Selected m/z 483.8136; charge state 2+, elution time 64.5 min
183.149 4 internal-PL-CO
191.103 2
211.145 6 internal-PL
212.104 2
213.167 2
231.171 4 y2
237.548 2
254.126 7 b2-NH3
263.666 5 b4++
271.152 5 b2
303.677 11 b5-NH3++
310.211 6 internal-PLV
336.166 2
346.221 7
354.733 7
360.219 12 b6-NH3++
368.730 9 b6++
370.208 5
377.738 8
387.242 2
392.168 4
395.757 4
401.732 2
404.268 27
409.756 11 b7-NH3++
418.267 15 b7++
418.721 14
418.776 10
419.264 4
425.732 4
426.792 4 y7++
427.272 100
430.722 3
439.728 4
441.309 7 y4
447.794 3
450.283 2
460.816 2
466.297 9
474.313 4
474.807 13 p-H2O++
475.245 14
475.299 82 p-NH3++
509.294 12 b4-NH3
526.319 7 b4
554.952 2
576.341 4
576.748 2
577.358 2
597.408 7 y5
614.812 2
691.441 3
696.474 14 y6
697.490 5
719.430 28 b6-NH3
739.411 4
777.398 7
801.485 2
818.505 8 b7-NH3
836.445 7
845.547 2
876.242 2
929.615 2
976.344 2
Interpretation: NRVRPLVL 0.99
Matched intensity: 48%; Bonds covered: 6 of 7; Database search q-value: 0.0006; Protein's organism: Homo sapiens; Precursor neutral mass: 965.613 Da

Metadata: Species: Homo sapiens. Digestion protocol: none (no protease). These are CID spectra.